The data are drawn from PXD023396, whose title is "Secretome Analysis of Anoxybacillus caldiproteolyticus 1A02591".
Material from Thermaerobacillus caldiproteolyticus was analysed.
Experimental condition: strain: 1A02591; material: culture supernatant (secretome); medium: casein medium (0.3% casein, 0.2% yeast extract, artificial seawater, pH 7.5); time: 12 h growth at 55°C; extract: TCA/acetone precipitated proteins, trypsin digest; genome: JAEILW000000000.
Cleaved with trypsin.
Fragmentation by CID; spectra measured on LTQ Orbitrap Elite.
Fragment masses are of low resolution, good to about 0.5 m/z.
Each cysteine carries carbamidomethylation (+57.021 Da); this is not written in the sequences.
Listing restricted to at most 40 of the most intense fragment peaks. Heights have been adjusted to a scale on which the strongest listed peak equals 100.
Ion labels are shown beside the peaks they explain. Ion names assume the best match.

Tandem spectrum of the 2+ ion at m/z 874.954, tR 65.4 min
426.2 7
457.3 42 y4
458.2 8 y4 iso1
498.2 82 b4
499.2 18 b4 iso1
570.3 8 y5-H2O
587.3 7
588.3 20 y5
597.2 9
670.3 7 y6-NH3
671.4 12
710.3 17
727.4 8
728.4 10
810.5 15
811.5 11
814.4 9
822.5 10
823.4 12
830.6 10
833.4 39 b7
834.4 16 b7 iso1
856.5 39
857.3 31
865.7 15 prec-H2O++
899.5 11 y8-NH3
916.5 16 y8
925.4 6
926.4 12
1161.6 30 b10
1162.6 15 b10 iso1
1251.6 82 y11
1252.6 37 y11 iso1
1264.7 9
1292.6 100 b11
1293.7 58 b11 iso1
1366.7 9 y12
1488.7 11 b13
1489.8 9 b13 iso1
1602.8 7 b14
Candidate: IRIN(+0.98)GYDQTVMPVNK (0.98)
Formula: C76H125N21O24S
Theoretical neutral mass: 1747.8927 Da
Bond coverage: 7 of 14
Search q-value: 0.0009
Protein: Germination protein M (HNR31_000457, A0A7V9Z4C2)
Neutral mass: 1747.893 Da
Order not shown by the fragments: I1-I3, G5-D7, Q8-V10, P12-V13